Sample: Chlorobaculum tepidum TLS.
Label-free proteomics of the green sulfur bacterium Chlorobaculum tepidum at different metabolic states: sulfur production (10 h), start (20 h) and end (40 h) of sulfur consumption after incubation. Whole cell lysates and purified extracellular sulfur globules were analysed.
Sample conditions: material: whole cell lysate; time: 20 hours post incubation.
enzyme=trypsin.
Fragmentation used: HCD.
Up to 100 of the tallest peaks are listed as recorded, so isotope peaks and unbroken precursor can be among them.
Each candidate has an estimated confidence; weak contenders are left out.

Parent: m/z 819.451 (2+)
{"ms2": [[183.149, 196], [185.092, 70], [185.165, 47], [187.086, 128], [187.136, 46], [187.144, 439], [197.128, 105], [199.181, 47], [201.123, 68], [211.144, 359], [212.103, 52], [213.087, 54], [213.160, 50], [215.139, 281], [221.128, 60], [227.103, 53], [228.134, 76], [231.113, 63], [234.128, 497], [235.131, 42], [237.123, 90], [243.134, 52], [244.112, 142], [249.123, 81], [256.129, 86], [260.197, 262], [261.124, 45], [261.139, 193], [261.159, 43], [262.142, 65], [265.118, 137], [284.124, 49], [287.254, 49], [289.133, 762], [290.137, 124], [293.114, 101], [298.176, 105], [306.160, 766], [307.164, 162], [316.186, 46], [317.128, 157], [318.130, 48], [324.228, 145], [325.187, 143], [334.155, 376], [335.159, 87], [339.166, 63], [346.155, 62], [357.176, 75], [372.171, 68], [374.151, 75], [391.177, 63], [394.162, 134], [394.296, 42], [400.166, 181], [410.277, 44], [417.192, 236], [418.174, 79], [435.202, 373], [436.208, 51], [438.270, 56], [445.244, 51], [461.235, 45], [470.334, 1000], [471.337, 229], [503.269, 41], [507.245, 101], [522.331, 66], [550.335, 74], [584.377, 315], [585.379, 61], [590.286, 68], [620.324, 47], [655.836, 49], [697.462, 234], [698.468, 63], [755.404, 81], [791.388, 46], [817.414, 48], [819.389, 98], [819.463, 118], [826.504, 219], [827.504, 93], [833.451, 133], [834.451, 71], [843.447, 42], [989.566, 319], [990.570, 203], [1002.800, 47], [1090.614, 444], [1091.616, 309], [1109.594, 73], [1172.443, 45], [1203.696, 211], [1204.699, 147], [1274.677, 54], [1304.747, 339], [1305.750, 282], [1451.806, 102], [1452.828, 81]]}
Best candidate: WFTLTYELNPLLK - 99%
Elemental formula: C81H120N16O20 | Share of listed intensity explained: 67% | Source protein: Hydrolase, alpha/beta hydrolase fold family (CT1253, Q8KD04) | Protein positions: 180-192 | Organism: Chlorobaculum tepidum | Neutral mass: 1636.887 Da | Order not shown by the fragments: P10-L11, L12-K13
Ions assigned: PL-CO internal (183.15), TL-CO internal (187.14), TL-H2O internal (197.13), PL internal (211.14), NP internal (212.10), TL internal (215.14), FT-CO internal (221.13), LN internal (228.13), FT-H2O internal (231.11), TY-CO internal (237.12), EL internal (243.13), FT internal (249.12), y2 (260.20), TY internal (265.12), YE internal (293.11), TLT-H2O internal (298.18), a2 (306.16), a2 isotope (307.16), TLT internal (316.19), PLL internal (324.23), LNP internal (325.19), b2 (334.16), b2 isotope (335.16), ELN-H2O internal (339.17), ELN internal (357.18), TYE internal (394.16), b3-H2O (417.19), b3 (435.20), b3 isotope (436.21), LNPL internal (438.27), y4 (470.33), y4 isotope (471.34), LTYE internal (507.25), y5 (584.38), y5 isotope (585.38), y6 (697.46), y6 isotope (698.47), y7 (826.50), y7 isotope (827.50), y8 (989.57), y8 isotope (990.57), y9 (1090.61), y9 isotope (1091.62), y10 (1203.70), y10 isotope (1204.70), y11 (1304.75), y11 isotope (1305.75), y12 (1451.81)